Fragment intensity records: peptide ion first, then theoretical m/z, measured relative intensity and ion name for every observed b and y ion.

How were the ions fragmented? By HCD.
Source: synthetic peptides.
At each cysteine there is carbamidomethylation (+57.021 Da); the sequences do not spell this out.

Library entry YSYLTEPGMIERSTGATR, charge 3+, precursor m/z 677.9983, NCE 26
(753.372;100) y14++,
(638.327;59) y12++,
(809.914;46) y15++,
(891.446;39) y16++,
(702.849;27) y13++,
(934.962;18) y17++,
(251.103;13) b2+,
(414.166;12) b3+,
(527.250;4) b4+,
(628.298;2) b5+,
(495.770;1) y9++,
(757.340;1) b6+,
(589.801;1) y11++,
(374.707;1) y7++,
(175.119;1) y1+

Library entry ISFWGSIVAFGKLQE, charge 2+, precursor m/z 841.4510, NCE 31
(792.425;100) y7+,
(891.493;92) y8+,
(1148.631;88) y11+,
(721.388;84) y6+,
(574.320;82) y5+,
(517.298;42) y4+,
(1334.710;36) y12+,
(148.060;33) y1+,
(276.119;28) y2+,
(1004.578;27) y9+,
(201.123;26) b2+,
(1091.609;26) y10+,
(348.192;24) b3+,
(678.325;17) b6+,
(389.203;15) y3+,
(791.409;15) b7+,
(534.271;14) b4+

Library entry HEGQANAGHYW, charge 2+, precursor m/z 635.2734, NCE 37
(765.327;100) b8+,
(267.109;51) b2+,
(451.697;32) b9++,
(205.097;22) y1+,
(368.160;20) y2+,
(452.189;19) b4+,
(637.269;19) b6+,
(747.321;16) y6+,
(708.306;15) b7+,
(902.386;14) b9+,
(505.219;12) y3+,
(523.226;10) b5+,
(1003.438;8) y9+,
(562.241;7) y4+,
(354.657;6) b7++,
(319.138;6) b6++,
(324.130;6) b3+,
(633.278;5) y5+,
(1132.481;5) y10+,
(818.358;4) y7+,
(533.228;3) b10++,
(262.117;1) b5++

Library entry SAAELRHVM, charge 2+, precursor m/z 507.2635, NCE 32
(855.451;100) y7+,
(765.400;86) b7+,
(159.076;78) b2+,
(655.371;56) y5+,
(784.413;52) y6+,
(383.204;42) b7++,
(628.341;39) b6+,
(428.229;38) y7++,
(542.287;23) y4+,
(463.747;21) y8++,
(230.114;20) b3+,
(249.127;18) y2+,
(432.738;16) b8++,
(150.058;15) y1+,
(386.186;9) y3+,
(926.488;7) y8+,
(359.156;6) b4+,
(392.710;5) y6++,
(864.469;4) b8+,
(328.189;3) y5++,
(314.674;2) b6++

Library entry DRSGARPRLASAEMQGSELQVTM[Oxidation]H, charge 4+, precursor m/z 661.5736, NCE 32
(156.077;100) y1+,
(633.974;36) b18+++,
(542.943;19) b15+++,
(714.355;16) b20+++,
(561.950;15) b16+++,
(590.960;14) b17+++,
(684.361;14) b13++,
(500.256;12) b14+++,
(456.576;12) b13+++,
(404.160;11) y3+,
(813.910;11) b15++,
(749.881;10) b14++,
(503.228;9) y4+,
(744.371;7) y6+,
(671.669;7) b19+++,
(1017.467;7) y9+,
(631.287;7) y5+,
(950.458;7) b18++,
(781.061;6) b22+++,
(873.413;5) y7+,
(830.073;5) b23+++,
(643.327;5) b6+,
(885.937;5) b17++,
(747.378;4) b21+++,
(303.112;4) y2+

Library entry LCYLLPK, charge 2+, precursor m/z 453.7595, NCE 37
(244.166;100) y2+,
(437.185;56) b3+,
(147.113;27) y1+,
(274.122;19) b2+,
(357.250;14) y3+,
(793.428;7) y6+,
(633.397;7) y5+,
(550.269;3) b4+,
(470.334;2) y4+

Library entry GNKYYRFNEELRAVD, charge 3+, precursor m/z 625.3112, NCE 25
(787.884;100) y12++,
(624.820;72) y10++,
(706.352;41) y11++,
(851.931;23) y13++,
(463.230;8) b4+,
(573.336;7) y5+,
(300.167;7) b3+,
(134.045;5) y1+,
(172.072;5) b2+,
(702.378;5) y6+,
(831.421;4) y7+,
(651.299;4) b10++,
(626.293;3) b5+,
(586.778;3) b9++,
(522.257;3) b8++,
(870.944;3) b14++,
(391.701;2) b6++,
(785.892;2) b12++

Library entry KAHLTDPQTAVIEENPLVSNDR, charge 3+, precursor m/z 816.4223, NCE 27
(800.426;100) y7+,
(532.280;68) b10++,
(581.814;58) b11++,
(914.469;49) y8+,
(1172.554;46) y10+,
(1043.512;42) y9+,
(491.221;42) y4+,
(1285.638;42) y11+,
(703.373;34) y6+,
(1162.621;32) b11+,
(638.356;30) b12++,
(1063.553;28) b10+,
(590.289;26) y5+,
(702.878;23) b13++,
(666.357;21) b6+,
(496.762;17) b9++,
(400.717;16) y7++,
(175.119;16) y1+,
(824.420;15) b15++,
(767.399;13) b14++,
(1384.707;13) y12+,
(891.455;10) y16++,
(891.468;10) b8+

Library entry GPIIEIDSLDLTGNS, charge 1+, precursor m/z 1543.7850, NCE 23
(1267.678;100) b12+,
(1166.630;94) b11+,
(1053.546;89) b10+,
(938.519;62) b9+,
(1438.742;51) b14+,
(738.403;33) b7+,
(825.435;23) b8+,
(1324.699;20) b13+,
(623.376;19) b6+,
(921.416;17) y9+,
(1034.500;16) y10+,
(806.389;15) y8+,
(1163.543;12) y11+,
(1276.627;10) y12+,
(510.292;9) b5+,
(606.273;4) y6+,
(719.357;4) y7+,
(381.250;3) b4+,
(268.166;2) b3+

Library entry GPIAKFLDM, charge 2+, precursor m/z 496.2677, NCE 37
(155.081;100) b2+,
(150.058;41) y1+,
(265.085;31) y2+,
(724.370;25) y6+,
(268.166;17) b3+,
(653.333;16) y5+,
(339.203;12) b4+,
(614.366;11) b6+,
(837.454;9) y7+,
(525.238;6) y4+,
(727.450;4) b7+,
(467.298;4) b5+,
(842.477;4) b8+,
(378.169;3) y3+,
(467.757;3) y8++

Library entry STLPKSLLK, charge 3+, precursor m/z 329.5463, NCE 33
(187.144;100) y3++,
(147.113;74) y1+,
(685.461;67) y6+,
(260.197;50) y2+,
(343.234;47) y6++,
(460.313;40) y4+,
(588.408;36) y5+,
(189.087;16) b2+,
(373.281;12) y3+